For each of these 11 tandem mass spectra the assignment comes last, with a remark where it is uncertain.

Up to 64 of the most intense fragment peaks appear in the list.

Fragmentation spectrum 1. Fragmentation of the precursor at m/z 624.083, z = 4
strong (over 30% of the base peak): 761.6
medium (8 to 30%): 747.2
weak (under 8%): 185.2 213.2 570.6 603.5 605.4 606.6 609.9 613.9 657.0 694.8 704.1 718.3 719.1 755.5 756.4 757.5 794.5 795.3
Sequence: LVEALC(+57.02)AEHQINLIK(+43.01)VDDNKK
How sure: 20%
Close rivals: LVEALC(+57.02)AEHQINLIKVDDNK(+43.01)K [5%]; (+43.01)-LVEALC(+57.02)AEHQINLIKVDDNKK [5%]
Identified fragments (first sequence): 718.3 [y6], 657.0 [y16+++], 757.5 [b7]

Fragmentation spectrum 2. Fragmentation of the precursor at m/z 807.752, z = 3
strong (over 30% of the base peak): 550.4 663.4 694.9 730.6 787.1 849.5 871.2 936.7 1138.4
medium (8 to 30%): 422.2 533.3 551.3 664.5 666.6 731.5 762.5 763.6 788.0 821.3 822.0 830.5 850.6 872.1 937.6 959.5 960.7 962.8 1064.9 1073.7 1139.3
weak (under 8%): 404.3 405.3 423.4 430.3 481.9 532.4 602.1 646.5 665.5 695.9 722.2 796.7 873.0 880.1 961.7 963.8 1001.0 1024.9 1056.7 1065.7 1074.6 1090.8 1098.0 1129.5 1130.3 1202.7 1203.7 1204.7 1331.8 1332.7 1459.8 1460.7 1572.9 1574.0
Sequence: (+43.01)-AIDALREFNEEGALSVLQQFK
How sure: 60%
Identified fragments: 871.2 [b16-H2O++], 730.6 [b13++], 1138.4 [b20++], 663.4 [y5], 936.7 [b17++], 787.1 [b14++], 849.5 [y7], 550.4 [y4], 694.9 [b12++], 850.6 [y7 iso1], 959.5 [b8], 762.5 [y6], 664.5 [y5 iso1], 1064.9 [b19++], 551.3 [y4 iso1], 962.8 [y8], 830.5 [b15++], 763.6 [y6 iso1], 666.6 [b11++], 533.3 [y4-NH3], 422.2 [y3], 1073.7 [b9 or y10-NH3], 1459.8 [b13], 532.4 [y4-H2O], 1202.7 [b10], 1203.7 [b10 iso1], 880.1 [b16++], 963.8 [y8 iso1], 1460.7 [b13 iso1], 481.9 [y8++], 1574.0 [b14 iso1], 404.3 [y3-H2O], 1572.9 [b14], 423.4 [y3 iso1]

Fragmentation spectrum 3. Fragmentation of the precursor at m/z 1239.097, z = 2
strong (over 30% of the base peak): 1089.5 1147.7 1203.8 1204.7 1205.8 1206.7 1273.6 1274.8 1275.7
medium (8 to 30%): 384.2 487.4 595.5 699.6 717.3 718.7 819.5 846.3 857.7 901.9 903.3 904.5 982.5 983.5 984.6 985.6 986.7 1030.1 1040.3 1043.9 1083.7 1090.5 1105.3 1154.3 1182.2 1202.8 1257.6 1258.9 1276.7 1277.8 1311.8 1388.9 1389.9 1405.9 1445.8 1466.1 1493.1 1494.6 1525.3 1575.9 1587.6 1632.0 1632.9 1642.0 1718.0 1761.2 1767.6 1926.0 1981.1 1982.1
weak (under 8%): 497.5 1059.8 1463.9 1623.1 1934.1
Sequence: (+43.01)-GALVLGYEGWLAGYQM(+15.99)NFETAK
How sure: 90%
Chemical formula: C113H165N27O34S
Matched intensity: 48%
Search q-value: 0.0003
Taxon: Homo sapiens
Identified fragments: 1204.7 [y10], 1205.8 [y10 iso1], 1275.7 [y11], 1089.5 [b10], 1273.6 [b12], 1147.7 [y9], 984.6 [y8], 1202.8 [b11], 1982.1 [y17 iso1], 1276.7 [y11 iso1], 1388.9 [y12], 1389.9 [y12 iso1], 1090.5 [b10 iso1], 1981.1 [y17], 1632.9 [y14 iso1], 985.6 [y8 iso1], 1632.0 [y14], 595.5 [y5], 699.6 [b7-H2O], 384.2 [b4], 497.5 [b5]

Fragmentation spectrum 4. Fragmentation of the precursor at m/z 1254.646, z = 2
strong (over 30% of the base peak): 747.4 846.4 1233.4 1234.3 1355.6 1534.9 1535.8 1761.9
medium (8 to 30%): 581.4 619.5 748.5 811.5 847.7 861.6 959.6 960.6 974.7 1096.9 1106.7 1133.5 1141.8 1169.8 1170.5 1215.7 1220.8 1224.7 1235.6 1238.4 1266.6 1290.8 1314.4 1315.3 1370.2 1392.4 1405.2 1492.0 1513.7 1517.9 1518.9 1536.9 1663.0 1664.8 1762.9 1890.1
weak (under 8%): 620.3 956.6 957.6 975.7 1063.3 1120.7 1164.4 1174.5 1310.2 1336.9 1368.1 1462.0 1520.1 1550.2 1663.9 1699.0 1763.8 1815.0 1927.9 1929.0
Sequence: IIQLLDDYPK(+43.01)C(+57.02)FIVGADNVGSK
How sure: 40%
Identified fragments: 1534.9 [y14], 1535.8 [y14 iso1], 747.4 [y8], 846.4 [y9], 1761.9 [b14], 974.7 [b8], 619.5 [y6], 1663.0 [b13], 1762.9 [b14 iso1], 1106.7 [y11], 1266.6 [y12], 1224.7 [b10-H2O], 748.5 [y8 iso1], 959.6 [y10], 581.4 [b5], 811.5 [b7], 1890.1 [b16], 1517.9 [y14-NH3], 960.6 [y10 iso1], 1141.8 [y20++], 1663.9 [b13 iso1], 1929.0 [y17 iso1], 975.7 [b8 iso1], 1927.9 [y17], 957.6 [b8-NH3], 956.6 [b8-H2O], 620.3 [y6 iso1]

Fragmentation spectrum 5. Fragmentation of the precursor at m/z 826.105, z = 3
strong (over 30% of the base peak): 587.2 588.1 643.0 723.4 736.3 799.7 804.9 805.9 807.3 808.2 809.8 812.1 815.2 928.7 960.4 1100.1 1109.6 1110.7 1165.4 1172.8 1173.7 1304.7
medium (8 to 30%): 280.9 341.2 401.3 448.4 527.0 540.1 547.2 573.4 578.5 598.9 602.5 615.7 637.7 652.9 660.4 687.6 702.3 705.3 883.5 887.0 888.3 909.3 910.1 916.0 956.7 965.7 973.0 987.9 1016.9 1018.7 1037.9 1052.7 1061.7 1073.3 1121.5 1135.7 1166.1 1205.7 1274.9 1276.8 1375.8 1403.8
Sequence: LSMSQLNEK(+43.01)ETPFELIEALLK
How sure: 85%
Chemical formula: C110H182N26O36S
Matched intensity: 39%
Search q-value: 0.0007
Identified fragments: 1172.8 [y10], 587.2 [y10++], 799.7 [y7], 1304.7 [b11], 1173.7 [y10 iso1], 928.7 [y8], 1100.1 [b19-H2O++], 1165.4 [b20++], 1052.7 [b18++], 702.3 [y12++], 909.3 [y15++], 1016.9 [b17++], 660.4 [b6], 637.7 [y11++], 602.5 [b10++], 887.0 [b15-H2O++], 956.7 [y16-H2O++], 652.9 [b11++], 1073.3 [y18++], 965.7 [y16++], 573.4 [y5], 547.2 [b5], 401.3 [b4-H2O]

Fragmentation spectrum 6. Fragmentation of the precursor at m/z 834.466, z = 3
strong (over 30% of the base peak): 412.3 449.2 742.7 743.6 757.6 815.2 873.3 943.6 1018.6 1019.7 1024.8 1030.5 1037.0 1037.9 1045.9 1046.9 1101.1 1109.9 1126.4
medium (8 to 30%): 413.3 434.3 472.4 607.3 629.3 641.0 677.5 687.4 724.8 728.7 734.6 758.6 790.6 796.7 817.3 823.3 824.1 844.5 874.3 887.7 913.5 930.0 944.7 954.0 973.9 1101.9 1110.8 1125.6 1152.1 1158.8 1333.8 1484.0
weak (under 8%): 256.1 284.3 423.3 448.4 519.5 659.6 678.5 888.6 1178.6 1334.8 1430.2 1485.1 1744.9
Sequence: (+57.02)-LLQPPAPIMPLDTNWPLLTVSK
How sure: 40%
Identified fragments: 742.7 [y13++], 1045.9 [y19++], 1018.6 [b9], 757.6 [y7], 943.6 [y8], 1109.9 [y20++], 873.3 [b15++], 412.3 [b3], 1019.7 [b9 iso1], 758.6 [y7 iso1], 677.5 [b6], 434.3 [y4], 944.7 [y8 iso1], 1125.6 [b20-H2O++], 887.7 [b8], 413.3 [b3 iso1], 1158.8 [y10], 472.4 [y8++], 1484.0 [y13], 284.3 [b2], 678.5 [b6 iso1], 659.6 [b6-H2O], 1744.9 [b15], 1485.1 [y13 iso1], 888.6 [b8 iso1], 256.1 [a2], 1178.6 [b21++]

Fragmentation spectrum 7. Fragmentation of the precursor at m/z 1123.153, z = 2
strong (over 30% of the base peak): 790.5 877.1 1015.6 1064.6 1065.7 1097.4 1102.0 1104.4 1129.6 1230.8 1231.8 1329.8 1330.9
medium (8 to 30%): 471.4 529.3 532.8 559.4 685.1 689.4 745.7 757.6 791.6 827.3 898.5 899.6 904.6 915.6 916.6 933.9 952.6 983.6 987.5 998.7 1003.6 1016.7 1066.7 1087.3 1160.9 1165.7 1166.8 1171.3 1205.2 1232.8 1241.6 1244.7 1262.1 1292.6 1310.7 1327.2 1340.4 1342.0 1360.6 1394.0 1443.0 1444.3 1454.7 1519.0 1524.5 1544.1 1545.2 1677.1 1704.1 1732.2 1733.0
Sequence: unassigned

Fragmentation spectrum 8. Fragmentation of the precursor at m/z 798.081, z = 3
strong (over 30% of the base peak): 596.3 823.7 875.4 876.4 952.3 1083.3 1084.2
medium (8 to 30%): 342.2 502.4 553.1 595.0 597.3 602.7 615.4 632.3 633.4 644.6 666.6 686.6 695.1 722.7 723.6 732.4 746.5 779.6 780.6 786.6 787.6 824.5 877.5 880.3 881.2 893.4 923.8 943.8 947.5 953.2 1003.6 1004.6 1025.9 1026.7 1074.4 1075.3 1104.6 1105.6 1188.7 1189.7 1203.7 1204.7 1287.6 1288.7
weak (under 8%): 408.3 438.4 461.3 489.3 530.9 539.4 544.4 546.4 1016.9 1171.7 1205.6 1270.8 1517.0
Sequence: LLDFGSLSNLQVTQ(-17.03)PTVGMNFK
How sure: 55%
Identified fragments: 875.4 [y8-H2O], 876.4 [y8-H2O iso1], 1083.3 [y20++], 952.3 [y18++], 596.3 [y5], 823.7 [y15++], 644.6 [b12++], 746.5 [b7], 893.4 [y8], 695.1 [b13++], 1105.6 [y10], 1188.7 [b11], 633.4 [b6], 1287.6 [b12], 597.3 [y5 iso1], 1189.7 [b11 iso1], 602.7 [y11++], 1204.7 [y11], 342.2 [b3], 1288.7 [b12 iso1], 1004.6 [y9], 943.8 [y18-H2O++], 595.0 [b11++], 947.5 [b9], 615.4 [b6-H2O], 408.3 [y3], 1016.9 [y19-H2O++], 530.9 [b10++], 489.3 [b4], 539.4 [y4], 1270.8 [b12-NH3], 546.4 [b5], 461.3 [a4], 1205.6 [y11 iso1], 1171.7 [b11-NH3]

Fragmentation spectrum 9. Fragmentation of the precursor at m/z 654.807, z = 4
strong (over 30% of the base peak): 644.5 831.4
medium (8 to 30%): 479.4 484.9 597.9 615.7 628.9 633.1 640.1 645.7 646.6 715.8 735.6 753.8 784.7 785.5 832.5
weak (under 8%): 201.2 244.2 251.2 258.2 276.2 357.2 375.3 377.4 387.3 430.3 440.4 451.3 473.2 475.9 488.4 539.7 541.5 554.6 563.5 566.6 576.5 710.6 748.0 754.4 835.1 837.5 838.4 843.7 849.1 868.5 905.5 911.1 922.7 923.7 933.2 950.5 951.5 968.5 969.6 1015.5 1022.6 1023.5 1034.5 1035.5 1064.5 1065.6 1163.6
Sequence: (+43.01)-ADKDYHFKVDNDENEHQLSLR
How sure: 30%
Close rivals: ADK(+43.01)DYHFKVDNDENEHQLSLR [10%]
Identified fragments (first sequence): 715.8 [y17+++], 784.7 [y13++], 753.8 [y18+++], 735.6 [y12++], 615.7 [y15+++], 484.9 [y12-H2O+++ or y12-NH3+++], 849.1 [y14++], 922.7 [y15++], 488.4 [y4], 473.2 [b4], 377.4 [y6++], 387.3 [b6++], 375.3 [y3]

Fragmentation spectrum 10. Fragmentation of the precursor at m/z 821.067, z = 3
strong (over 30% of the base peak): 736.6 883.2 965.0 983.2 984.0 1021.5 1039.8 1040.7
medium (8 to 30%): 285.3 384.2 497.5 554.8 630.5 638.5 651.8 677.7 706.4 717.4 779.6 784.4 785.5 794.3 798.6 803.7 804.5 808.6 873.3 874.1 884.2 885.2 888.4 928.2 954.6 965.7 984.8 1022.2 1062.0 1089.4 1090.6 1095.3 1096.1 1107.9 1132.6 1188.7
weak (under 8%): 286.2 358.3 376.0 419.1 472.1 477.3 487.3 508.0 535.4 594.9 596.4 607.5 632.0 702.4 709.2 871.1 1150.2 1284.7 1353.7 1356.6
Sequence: (+43.01)-GALVLGYEGWLAGYQMNFETAK
How sure: 90%
Chemical formula: C113H165N27O33S
Matched intensity: 32%
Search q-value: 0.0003
Taxon: Homo sapiens
Identified fragments: 983.2 [y17++], 1039.8 [y18++], 1089.4 [y19++ or b10], 954.6 [y16++], 808.6 [y14++], 497.5 [b5], 384.2 [b4], 285.3 [b3], 717.4 [b7], 630.5 [y11++], 1188.7 [y10], 873.3 [y15++], 709.2 [y6], 594.9 [y10++]

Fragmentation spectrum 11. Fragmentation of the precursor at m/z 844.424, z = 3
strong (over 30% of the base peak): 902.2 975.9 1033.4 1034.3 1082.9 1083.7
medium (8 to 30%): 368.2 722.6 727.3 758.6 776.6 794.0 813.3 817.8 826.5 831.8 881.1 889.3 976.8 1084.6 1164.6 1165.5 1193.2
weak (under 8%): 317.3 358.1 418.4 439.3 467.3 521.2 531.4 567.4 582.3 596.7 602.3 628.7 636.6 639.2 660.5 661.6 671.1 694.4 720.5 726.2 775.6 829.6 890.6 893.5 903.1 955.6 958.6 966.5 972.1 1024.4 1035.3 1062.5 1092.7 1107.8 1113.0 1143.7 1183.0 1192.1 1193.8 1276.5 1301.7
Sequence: FGYVDFESAEDLE(+57.02)KALELTGLK
How sure: 30%
Close rivals: FGYVDFESAED(+57.02)LEKALELTGLK [15%]; FGYVDFESAE(+57.02)DLEKALELTGLK [15%]; FGYVDFESAEDLEK(+57.02)ALELTGLK [5%]
Identified fragments (first sequence): 1033.4 [y18++], 1082.9 [y19++], 902.2 [y16++], 975.9 [y17++], 826.5 [y8-H2O], 368.2 [b3], 758.6 [y13++], 794.0 [y14++], 776.6 [y20+++], 660.5 [y6], 531.4 [y5], 582.3 [b5], 955.6 [y9-NH3], 636.6 [y11++], 418.4 [y4], 467.3 [b4], 317.3 [y3]

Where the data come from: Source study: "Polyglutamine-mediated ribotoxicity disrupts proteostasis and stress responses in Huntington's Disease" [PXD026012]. Species listed for the study: Homo sapiens and Mus musculus. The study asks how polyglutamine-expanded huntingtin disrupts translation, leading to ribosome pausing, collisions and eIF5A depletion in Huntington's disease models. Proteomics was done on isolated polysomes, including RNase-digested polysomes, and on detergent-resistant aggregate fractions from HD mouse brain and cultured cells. Polysome or detergent-resistant aggregate proteins precipitated with methanol-chloroform, reduced, alkylated and trypsin digested in urea. Peptides were separated by nanoLC on a C18 EASY-Spray column and analysed by data-dependent MS/MS on a Q Exactive Plus or Orbitrap Elite. Protease: trypsin. MS2 resolution: low (0.5 m/z tolerance).